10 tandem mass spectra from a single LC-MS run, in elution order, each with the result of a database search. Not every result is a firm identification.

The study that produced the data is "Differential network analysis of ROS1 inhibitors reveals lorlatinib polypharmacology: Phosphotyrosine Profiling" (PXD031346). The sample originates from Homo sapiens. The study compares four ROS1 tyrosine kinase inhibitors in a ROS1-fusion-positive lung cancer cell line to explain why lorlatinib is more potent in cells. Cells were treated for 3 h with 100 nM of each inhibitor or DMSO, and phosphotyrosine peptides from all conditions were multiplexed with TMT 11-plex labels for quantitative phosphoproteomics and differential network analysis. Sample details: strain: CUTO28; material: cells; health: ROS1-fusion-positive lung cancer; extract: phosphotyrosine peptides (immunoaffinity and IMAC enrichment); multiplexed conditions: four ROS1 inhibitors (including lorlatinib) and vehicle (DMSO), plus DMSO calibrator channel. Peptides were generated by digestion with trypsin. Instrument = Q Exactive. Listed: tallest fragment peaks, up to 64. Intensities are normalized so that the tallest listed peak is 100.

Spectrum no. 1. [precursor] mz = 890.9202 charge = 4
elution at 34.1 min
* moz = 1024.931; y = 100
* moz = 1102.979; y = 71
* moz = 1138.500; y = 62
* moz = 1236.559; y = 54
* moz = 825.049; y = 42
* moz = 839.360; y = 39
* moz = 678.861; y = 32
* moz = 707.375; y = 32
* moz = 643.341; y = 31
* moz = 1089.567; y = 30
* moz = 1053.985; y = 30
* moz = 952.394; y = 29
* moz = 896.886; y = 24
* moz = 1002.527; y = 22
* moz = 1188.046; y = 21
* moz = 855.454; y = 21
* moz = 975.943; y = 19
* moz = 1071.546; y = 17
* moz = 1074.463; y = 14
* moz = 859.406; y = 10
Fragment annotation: 839.360 [y14++], 896.886 [y15++ +D], 1024.931 [y18++ +GAQ], 1074.463 [y19++ +V], 1102.979 [y20++ +G], 1138.500 [y21++ +A], 1188.046 [y22++ +V], 1236.559 [y23++ +P], 855.454 [b7], 1002.527 [b8 +F], 1089.567 [b9 +S], 643.341 [b11++ +PV], 678.861 [b12++ +A], 707.375 [b13++ +G], 952.394 [y16-NH3++], 1071.546 [b9-H2O]
Candidate: (tmt)-HSLSSGGFSPVAGVGAQDGDY(ph)QRPHSAQPADR (80%); (tmt)-HSLSSGGFSPVAGVGAQDGDYQRPHS(ph)AQPADR (10%)
Neutral mass: 3559.652 Da

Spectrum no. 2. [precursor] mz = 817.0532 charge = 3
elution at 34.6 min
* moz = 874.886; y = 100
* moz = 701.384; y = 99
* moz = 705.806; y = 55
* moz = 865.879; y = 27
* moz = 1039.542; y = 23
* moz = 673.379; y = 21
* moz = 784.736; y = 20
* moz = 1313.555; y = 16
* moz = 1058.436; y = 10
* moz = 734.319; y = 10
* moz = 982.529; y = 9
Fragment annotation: 1058.436 [y9], 1313.555 [y12 +PGT], 705.806 [y13++ +P], 734.319 [y14++ +G], 874.886 [y17++ +PPS], 701.384 [b6], 982.529 [b9 +PPS], 1039.542 [b10 +G], 865.879 [y17-H2O++]
Candidate: (tmt)-AGASGQPPSGPPGTGNEY(ph)GVSPR (60%); anything else (40%)
Neutral mass: 2448.138 Da

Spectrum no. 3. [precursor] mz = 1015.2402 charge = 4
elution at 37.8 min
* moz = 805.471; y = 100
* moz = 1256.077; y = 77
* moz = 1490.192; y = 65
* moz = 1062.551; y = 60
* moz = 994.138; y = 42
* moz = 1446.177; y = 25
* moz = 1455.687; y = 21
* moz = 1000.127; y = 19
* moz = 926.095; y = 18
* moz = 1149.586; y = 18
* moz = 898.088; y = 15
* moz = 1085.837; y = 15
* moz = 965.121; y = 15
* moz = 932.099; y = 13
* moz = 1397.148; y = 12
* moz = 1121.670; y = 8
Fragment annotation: 805.471 [y6], 1062.551 [y8 +PC(cam)], 1149.586 [y9 +S], 1256.077 [b20++], 1397.148 [b23-NH3++], 1446.177 [b24-H2O++], 1490.192 [b25-NH3++]
Candidate: (tmt)-Y(ph)RPENTPEPVSTSVSHYGAEPTTVSPC(cam)PSSSAK(tmt) (20%); (tmt)-YRPENTPEPVSTSVSHY(ph)GAEPTTVSPC(cam)PSSSAK(tmt) (20%); (tmt)-YRPENT(ph)PEPVSTSVSHYGAEPTTVSPC(cam)PSSSAK(tmt) (10%); anything else (50%)
Neutral mass: 4056.932 Da

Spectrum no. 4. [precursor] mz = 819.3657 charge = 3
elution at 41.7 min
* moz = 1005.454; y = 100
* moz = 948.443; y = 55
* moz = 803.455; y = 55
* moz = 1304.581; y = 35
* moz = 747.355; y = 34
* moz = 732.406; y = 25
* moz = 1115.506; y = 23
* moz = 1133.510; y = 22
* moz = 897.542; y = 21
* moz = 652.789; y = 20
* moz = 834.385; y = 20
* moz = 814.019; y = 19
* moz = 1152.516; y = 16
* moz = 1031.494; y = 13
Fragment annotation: 747.355 [y7], 834.385 [y8 +S], 948.443 [y10 +GG], 1005.454 [y11 +G], 1152.516 [y12 +F], 732.406 [b5], 803.455 [b6 +A], 1133.510 [b8 +SY(ph)], 1304.581 [b11 +GGG], 1115.506 [b8-H2O]
Candidate: (tmt)-LQSSSASY(ph)GGGFGGGSC(cam)QLGGGR (75%); (tmt)-LQSSSAS(ph)YGGGFGGGSC(cam)QLGGGR (10%)
Neutral mass: 2455.075 Da

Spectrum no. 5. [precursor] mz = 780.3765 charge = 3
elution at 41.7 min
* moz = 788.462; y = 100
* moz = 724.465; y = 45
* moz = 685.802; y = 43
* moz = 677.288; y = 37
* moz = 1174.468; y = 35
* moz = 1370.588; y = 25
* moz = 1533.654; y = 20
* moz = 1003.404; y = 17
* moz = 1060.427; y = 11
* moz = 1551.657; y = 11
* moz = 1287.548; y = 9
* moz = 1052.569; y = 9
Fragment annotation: 788.462 [y5], 1052.569 [y7 +TY], 1003.404 [b6], 1060.427 [b7 +G], 1174.468 [b8 +N], 1287.548 [b9 +I], 1551.657 [b11 +TY], 1370.588 [b10-H2O], 1533.654 [b11-H2O]
Candidate: (tmt)-GQESEY(ph)GNITYPPAM(ox)K(tmt) (90%)
Precursor mass error: +5.1 ppm
Explained intensity: 65%
Neutral mass: 2338.108 Da

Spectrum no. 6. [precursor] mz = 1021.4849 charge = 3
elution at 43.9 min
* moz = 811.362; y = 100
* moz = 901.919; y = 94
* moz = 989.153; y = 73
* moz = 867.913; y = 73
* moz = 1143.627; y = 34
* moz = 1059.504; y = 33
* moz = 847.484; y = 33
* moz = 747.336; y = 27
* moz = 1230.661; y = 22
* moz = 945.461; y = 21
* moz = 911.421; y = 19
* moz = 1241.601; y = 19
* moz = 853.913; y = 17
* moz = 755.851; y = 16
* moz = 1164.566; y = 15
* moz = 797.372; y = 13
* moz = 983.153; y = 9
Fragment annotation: 945.461 [y9], 1241.601 [y13], 747.336 [b7++], 811.362 [b8++ +Q], 867.913 [b9++ +I], 911.421 [b10++ +S], 1059.504 [b14++], 1164.566 [b16++ +PL], 847.484 [y9-H3PO4], 1143.627 [y13-H3PO4], 1230.661 [y14-H3PO4]
Candidate: (tmt)-MK(tmt)DC(cam)EY(ph)QQISPGAAPLPAS(ph)PGAR (90%)
Precursor mass error: +3.9 ppm
Explained intensity: 64%
Neutral mass: 3061.433 Da

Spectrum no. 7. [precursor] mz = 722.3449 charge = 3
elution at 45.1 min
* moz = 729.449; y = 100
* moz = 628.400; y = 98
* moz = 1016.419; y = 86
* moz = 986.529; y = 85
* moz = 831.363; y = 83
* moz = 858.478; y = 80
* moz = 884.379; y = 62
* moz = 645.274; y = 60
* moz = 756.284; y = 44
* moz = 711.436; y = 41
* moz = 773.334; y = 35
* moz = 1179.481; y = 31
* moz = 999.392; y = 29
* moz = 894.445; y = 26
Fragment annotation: 645.274 [y5], 773.334 [y6 +Q], 1016.419 [y8 +NE], 1179.481 [y9 +Y], 858.478 [b6], 986.529 [b7 +Q], 999.392 [y8-NH3]
Candidate: (tmt)-VADLTEQYNEQY(ph)GAVR (90%)
Precursor mass error: +4.1 ppm
Explained intensity: 47%
Neutral mass: 2164.013 Da

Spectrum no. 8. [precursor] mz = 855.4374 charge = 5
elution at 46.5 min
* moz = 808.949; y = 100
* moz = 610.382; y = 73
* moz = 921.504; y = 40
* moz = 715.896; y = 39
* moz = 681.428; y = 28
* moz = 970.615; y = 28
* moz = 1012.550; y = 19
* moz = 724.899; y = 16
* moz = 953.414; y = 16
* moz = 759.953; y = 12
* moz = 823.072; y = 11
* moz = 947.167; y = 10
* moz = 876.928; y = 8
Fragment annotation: 610.382 [y3 +SFK(tmt)], 724.899 [b9++], 808.949 [b11++ +PA], 921.504 [b13++ +PQ], 970.615 [b5-H3PO4], 715.896 [b9-H2O++], 759.953 [b11-H3PO4++]
Candidate: (tmt)-AK(tmt)TQT(ph)PPVSPAPQPTEERLPSSPVY(ph)EDAASFK(tmt) (25%); (tmt)-AK(tmt)TQTPPVS(ph)PAPQPTEERLPSSPVY(ph)EDAASFK(tmt) (10%); (tmt)-AK(tmt)T(ph)QTPPVSPAPQPTEERLPSSPVY(ph)EDAASFK(tmt) (5%); (tmt)-AK(tmt)TQT(ph)PPVSPAPQPTEERLPSS(ph)PVYEDAASFK(tmt) (5%); anything else (55%)
Neutral mass: 4272.151 Da

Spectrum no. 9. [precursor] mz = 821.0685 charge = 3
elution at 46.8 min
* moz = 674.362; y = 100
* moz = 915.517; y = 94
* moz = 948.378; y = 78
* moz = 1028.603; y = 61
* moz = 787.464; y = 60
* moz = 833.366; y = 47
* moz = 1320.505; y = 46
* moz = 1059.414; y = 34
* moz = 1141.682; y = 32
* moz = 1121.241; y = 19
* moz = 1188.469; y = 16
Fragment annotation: 833.366 [y6], 948.378 [y7 +D], 1320.505 [y10 +DEQ], 674.362 [b4], 787.464 [b5 +L], 915.517 [b6 +Q], 1028.603 [b7 +L], 1141.682 [b8 +I], 1059.414 [y8-NH3], 1188.469 [y9-NH3]
Candidate: (tmt)-TSQQLQLIDEQDSY(ph)IQSR (90%)
Precursor mass error: +4.1 ppm
Explained intensity: 97%
Neutral mass: 2460.184 Da

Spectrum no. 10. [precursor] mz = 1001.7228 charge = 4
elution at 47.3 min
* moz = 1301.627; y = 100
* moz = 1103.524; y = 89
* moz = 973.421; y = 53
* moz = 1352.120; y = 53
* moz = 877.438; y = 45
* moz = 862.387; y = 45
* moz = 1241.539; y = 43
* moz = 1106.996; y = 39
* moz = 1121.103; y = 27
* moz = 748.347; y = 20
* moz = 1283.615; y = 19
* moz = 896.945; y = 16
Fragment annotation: 748.347 [y3 +Y(ph)EK(tmt)], 862.387 [y4 +N], 1241.539 [y7 +SYE], 1106.996 [y17++], 1352.120 [y23++], 877.438 [b7], 1103.524 [b9 +PE], 1301.627 [b11 +PT], 973.421 [y5-H2O], 1283.615 [b11-H2O]
Candidate: (tmt)-GPASDYGPEPTPPGPAAPAGTDTTSQLSYENY(ph)EK(tmt) (60%); anything else (40%)
Neutral mass: 4002.862 Da